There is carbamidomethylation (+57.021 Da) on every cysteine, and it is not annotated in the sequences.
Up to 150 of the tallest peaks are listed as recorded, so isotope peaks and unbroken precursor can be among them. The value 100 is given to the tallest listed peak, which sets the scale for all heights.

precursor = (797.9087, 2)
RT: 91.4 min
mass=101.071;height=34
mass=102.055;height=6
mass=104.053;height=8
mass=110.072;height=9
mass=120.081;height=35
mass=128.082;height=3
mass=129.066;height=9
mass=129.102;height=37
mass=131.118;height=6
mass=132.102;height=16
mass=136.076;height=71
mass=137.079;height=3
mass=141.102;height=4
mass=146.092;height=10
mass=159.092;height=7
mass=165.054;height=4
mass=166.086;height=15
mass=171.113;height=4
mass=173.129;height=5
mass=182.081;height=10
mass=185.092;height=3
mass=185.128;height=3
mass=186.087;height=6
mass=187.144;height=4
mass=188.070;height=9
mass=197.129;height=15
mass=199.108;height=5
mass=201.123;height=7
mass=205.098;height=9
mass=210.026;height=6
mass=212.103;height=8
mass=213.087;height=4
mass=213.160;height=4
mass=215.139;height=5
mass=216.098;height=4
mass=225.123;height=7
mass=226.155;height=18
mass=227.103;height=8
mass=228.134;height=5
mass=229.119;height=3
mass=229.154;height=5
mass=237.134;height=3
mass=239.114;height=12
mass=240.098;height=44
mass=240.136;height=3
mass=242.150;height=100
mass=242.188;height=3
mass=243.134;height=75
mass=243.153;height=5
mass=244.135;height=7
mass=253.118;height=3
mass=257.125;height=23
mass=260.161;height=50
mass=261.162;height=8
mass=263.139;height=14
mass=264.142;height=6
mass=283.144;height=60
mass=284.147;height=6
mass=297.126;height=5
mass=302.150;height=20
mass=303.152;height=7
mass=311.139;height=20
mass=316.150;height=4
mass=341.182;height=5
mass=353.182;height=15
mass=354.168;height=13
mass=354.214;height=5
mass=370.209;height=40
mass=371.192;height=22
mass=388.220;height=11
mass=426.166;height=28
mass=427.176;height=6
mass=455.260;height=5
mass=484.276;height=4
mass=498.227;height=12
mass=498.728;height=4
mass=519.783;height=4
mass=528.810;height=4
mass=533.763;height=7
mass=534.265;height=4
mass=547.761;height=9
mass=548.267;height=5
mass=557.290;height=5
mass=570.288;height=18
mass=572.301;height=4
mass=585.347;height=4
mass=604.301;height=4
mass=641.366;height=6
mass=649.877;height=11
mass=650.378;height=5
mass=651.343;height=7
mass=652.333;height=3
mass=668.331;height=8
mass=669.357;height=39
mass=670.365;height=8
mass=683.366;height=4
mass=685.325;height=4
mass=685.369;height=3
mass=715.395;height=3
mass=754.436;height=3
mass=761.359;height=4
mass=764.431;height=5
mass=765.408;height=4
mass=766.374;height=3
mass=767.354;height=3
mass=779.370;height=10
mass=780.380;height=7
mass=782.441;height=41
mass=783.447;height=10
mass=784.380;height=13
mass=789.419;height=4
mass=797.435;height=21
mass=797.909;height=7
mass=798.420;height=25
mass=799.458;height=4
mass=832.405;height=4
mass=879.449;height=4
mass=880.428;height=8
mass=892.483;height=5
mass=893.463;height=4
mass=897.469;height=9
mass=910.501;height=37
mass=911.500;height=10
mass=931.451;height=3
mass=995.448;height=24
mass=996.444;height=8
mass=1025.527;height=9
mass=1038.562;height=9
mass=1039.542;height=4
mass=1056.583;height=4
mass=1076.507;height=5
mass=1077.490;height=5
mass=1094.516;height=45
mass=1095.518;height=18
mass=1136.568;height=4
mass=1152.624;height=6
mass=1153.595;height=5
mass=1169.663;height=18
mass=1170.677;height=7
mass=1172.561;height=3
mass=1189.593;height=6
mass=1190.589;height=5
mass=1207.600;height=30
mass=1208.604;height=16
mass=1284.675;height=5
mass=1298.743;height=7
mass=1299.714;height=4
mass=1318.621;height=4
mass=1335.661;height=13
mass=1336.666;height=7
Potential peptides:
1. YFDPKQTDVLQQL, firm, 99%
Calculated mass: 1593.8039 Da
Intensity explained: 58%
Bonds covered: 9 of 12
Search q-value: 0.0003
From protein: Cytoplasmic dynein 1 heavy chain 1 (DYNC1H1, Q14204)
Location: 1845-1857
Species: Homo sapiens
Order not fixed by the main ion series: Y1-F2, P4-Q6
Peak assignments: 132.102: y1 | 260.161: y2 | 388.220: y3 | 715.395: y6 | 1169.663: y10 | 1284.675: y11 | 311.139: b2 | 426.166: b3 | 779.370: b6 | 880.428: b7 | 995.448: b8 | 498.227: b8^2+ | 1094.516: b9 | 547.761: b9^2+ | 1207.600: b10 | 604.301: b10^2+ | 1335.661: b11 | 668.331: b11^2+ | 242.150: y2-H2O | 243.134: y2-NH3 | 370.209: y3-H2O | 371.192: y3-NH3 | 484.276: y4-NH3 | 1152.624: y10-NH3 | 761.359: b6-H2O | 1076.507: b9-H2O | 1077.490: b9-NH3 | 1189.593: b10-H2O | 1318.621: b11-NH3 | 283.144: a2 | 797.909: parent^2+ | 185.092: internal DP-CO | 213.087: internal DP | 213.160: internal VL | 226.155: internal PK | 257.125: internal QQ | 316.150: internal TDV | 341.182: internal DPK | 354.214: internal PKQ | 455.260: internal PKQT | 570.288: internal PKQTD | 669.357: internal PKQTDV | 101.071: immonium Q | 120.081: immonium F | 136.076: immonium Y | 137.079: immonium Y isotope | 243.153: y2-H2O isotope | 244.135: y2-NH3 isotope | 261.162: y2 isotope | 284.147: a2 isotope | 498.728: b8^2+ isotope | 548.267: b9^2+ isotope | 670.365: internal PKQTDV isotope | 780.380: b6 isotope | 996.444: b8 isotope | 1095.518: b9 isotope | 1170.677: y10 isotope | 1190.589: b10-H2O isotope | 1208.604: b10 isotope | 1336.666: b11 isotope

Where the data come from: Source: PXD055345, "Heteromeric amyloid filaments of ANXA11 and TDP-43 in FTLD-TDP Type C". Taxonomy: Homo sapiens. Conditions of this sample: material: prefrontal cortex, sarkosyl-insoluble filament extract; clinical group: FTLD-TDP type C; extract: sarkosyl-insoluble, chymotrypsin digest; fraction: 3. For digestion, chymotrypsin was used. These are HCD spectra acquired on Q Exactive Plus.